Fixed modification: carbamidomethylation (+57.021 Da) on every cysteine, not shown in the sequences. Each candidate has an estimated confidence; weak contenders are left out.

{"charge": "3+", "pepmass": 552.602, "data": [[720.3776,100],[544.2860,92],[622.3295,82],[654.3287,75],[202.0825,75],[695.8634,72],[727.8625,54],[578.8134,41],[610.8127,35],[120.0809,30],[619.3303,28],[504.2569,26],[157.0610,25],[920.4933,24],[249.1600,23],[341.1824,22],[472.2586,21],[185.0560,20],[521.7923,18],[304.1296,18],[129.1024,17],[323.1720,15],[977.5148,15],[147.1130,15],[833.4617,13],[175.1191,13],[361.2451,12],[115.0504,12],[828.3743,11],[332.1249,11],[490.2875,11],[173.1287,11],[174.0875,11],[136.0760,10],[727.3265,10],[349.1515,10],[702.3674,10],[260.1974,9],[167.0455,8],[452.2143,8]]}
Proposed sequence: unassigned

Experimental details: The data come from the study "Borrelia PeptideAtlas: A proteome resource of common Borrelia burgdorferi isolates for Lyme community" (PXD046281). This one is from Borreliella burgdorferi. Conditions of this sample: run type: fraction series; strain: B31-5A4; extract: total proteome, high pH reversed-phase fractionation; fraction: fraction 7.